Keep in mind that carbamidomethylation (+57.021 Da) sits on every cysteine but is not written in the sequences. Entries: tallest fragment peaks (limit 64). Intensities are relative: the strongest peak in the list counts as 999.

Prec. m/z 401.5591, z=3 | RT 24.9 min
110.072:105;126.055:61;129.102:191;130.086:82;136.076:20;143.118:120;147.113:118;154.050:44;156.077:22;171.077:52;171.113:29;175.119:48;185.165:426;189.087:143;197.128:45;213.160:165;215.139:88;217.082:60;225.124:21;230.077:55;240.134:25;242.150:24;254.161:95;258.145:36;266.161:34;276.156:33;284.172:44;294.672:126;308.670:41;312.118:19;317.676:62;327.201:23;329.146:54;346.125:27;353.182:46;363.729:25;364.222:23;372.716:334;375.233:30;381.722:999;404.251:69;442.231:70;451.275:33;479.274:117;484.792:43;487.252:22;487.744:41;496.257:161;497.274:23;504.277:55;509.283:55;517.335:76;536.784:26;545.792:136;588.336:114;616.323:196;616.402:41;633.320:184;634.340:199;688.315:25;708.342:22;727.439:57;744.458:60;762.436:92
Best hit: SEEIQVIKEK
Confidence: very strong
Mods: none | Formula: C52H91N13O19 | Precursor error: +0.0 ppm | Share of listed intensity explained: 18% | Bond coverage: 8 of 9 | From protein: von Willebrand factor A domain-containing protein 8 (VWA8, A3KMH1) | Taxon: Homo sapiens | Neutral mass: 1201.655 Da
Interpreted peaks: 129.102 y1-H2O, 189.087 a2, 147.113 y1, 130.086 y1-NH3, 517.335 y4, 404.251 y3, 744.458 y6, 217.082 b2, 727.439 y6-NH3, 484.792 y8-H2O^2, 616.402 y5, 258.145 y2-H2O, 276.156 y2, 346.125 b3, 363.729 y6-H2O^2, 364.222 y6-NH3^2

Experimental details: The origin of the sample is Homo sapiens. Enzyme used for proteolysis: trypsin. Fragmentation | HCD.